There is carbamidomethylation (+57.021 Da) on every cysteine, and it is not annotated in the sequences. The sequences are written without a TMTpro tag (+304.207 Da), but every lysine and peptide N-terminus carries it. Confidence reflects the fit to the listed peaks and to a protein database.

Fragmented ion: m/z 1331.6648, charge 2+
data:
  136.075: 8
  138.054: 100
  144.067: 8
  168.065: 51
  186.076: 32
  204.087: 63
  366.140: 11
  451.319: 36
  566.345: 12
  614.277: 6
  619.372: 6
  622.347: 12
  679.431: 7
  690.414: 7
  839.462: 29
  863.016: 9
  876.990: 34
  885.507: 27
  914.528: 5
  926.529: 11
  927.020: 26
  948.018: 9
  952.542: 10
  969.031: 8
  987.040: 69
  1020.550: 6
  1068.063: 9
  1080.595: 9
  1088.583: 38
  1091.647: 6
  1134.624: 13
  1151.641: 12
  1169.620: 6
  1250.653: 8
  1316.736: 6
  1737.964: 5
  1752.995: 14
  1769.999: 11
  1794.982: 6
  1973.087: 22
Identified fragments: 451.319 y1 | 566.345 y2 | 679.431 y3 | 839.462 y4 | 952.542 y5 | 1080.595 y6 | 1151.641 y7 | 619.372 b3 | 690.414 b4 | 1134.624 y7-NH3 | 914.528 b6-NH3 | 138.054 oxonium HexNAc fragment | 144.067 oxonium HexNAc fragment | 168.065 oxonium HexNAc-2H2O | 186.076 oxonium HexNAc-H2O | 204.087 oxonium HexNAc | 366.140 oxonium HexHexNAc | 885.507 Y0++ | 987.040 Y1++ | 1088.583 Y2++ | 1169.620 Y3++ | 1769.999 Y0 | 1973.087 Y1
Likeliest peptide: N[Glycan:HexNAc2Hex3]VTAQICIDK
Reliability: 90%
Mods: an N-glycan of composition HexNAc2Hex3 on N1 | Molecular formula: C98[13C]14H190N18[15N]4O48S | Error: -0.9 ppm | Intensity explained: 76% | Cleavages seen: 7 of 9 | Neutral mass: 2661.315 Da | Order taken from the database: N1-T3

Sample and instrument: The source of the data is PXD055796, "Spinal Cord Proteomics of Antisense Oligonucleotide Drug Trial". Organism of origin: Homo sapiens. Experimental condition: run type: fraction series; material: spinal cord tissue; extract: high-pH reversed-phase peptide fraction; fraction: 87. The proteins were cleaved with trypsin. MS2 spectra: HCD, acquired on Orbitrap Astral.